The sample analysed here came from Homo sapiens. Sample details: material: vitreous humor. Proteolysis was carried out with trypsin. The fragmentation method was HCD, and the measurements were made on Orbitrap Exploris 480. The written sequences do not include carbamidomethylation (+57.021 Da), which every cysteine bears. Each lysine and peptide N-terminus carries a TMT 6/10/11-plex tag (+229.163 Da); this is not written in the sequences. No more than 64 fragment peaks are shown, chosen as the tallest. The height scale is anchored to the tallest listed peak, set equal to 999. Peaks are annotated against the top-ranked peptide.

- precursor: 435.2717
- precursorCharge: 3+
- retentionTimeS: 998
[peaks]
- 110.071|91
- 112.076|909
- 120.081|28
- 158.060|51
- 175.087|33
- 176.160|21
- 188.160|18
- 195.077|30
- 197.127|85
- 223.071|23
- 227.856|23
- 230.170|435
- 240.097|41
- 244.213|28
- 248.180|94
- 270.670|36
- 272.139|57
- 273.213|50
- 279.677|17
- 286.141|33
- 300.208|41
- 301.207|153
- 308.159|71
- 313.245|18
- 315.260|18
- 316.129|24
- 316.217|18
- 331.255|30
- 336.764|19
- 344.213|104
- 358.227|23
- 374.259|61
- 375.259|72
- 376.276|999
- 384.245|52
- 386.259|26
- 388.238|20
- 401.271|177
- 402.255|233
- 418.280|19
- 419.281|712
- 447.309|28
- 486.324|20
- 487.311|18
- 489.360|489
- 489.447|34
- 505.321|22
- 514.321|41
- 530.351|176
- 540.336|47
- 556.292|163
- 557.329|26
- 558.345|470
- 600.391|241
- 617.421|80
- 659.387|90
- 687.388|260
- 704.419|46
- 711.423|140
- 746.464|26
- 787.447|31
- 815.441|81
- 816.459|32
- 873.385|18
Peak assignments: whole tag 230.170 | y1 376.276 | y2 489.360 | a3 530.351 | b3-H2O 540.336 | b3 558.345 | y3-NH3 600.391 | y3 617.421 | b4 687.388 | y4 746.464 | a5 787.447 | b5 815.441
Peptide matches:
  SQIEQLK [tentative]
Measured neutral mass: 1302.793 Da